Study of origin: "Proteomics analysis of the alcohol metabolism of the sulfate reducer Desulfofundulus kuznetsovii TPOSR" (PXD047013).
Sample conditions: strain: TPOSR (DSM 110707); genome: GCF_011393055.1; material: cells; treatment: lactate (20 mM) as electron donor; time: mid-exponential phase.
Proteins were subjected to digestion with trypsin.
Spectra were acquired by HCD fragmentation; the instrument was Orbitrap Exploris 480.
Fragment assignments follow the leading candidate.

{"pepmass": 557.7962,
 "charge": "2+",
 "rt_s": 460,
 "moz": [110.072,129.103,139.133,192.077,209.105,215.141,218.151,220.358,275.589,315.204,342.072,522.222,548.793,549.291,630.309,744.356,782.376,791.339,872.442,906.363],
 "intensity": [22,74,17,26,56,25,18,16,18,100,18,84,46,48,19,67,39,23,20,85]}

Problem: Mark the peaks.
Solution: 218.151 -> y2 +AK | 315.204 -> y3 +P | 630.309 -> y6 +AED | 744.356 -> y7 +N | 872.442 -> y8 +K | 129.103 -> y1-H2O | 782.376 -> b7-H2O | 215.141 -> a2 | 548.793 -> prec-H2O++ | 549.291 -> prec-H2O++ M+1

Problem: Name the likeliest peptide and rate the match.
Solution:
1. EIKNAEDPAK, probability 99%

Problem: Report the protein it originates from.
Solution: Acetyl-CoA carboxylase, carboxyltransferase component (SAMN02745219_00002, A0A1M6A4P3, Desulfofundulus thermosubterraneus), residues 442 to 451.

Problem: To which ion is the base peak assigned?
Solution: m/z 315.204 is identified as y3, representing the last 3 residues (PAK), charge 1+.

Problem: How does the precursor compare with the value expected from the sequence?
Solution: Theoretical m/z 557.7906; mass error +10.1 ppm.

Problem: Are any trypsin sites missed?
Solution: Count: 1. Location: after K3.